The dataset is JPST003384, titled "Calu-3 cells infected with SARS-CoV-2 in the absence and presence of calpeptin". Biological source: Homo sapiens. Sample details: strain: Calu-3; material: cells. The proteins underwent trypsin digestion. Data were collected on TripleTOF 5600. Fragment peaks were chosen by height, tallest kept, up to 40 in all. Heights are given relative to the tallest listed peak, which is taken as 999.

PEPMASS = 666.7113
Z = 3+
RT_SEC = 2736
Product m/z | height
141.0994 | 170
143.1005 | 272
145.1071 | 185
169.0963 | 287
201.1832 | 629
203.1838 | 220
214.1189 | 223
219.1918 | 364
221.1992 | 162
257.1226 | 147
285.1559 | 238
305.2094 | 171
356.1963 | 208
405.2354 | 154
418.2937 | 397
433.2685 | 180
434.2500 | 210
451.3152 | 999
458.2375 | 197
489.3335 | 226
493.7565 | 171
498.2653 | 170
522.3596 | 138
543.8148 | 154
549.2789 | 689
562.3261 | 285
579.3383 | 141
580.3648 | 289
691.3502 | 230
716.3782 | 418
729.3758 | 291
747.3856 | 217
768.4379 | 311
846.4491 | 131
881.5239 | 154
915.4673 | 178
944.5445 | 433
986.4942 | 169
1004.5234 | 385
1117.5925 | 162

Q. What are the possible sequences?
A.
  [iTRAQ8plex]-EDPTVSALLTSEK[iTRAQ8plex] (secure)

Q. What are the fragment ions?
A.
  451.3152 y1
  580.3648 y2
  768.4379 y4
  881.5239 y5
  434.2500 b1
  549.2789 b2
  747.3856 b4
  846.4491 b5
  1004.5234 b7
  1117.5925 b8
  729.3758 b4-H2O
  915.4673 b6-H2O
  986.4942 b7-H2O
  305.2094 intact tag

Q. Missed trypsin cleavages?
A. No missed cleavages.

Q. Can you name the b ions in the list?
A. b1, b2, b4, b5, b7 and b8.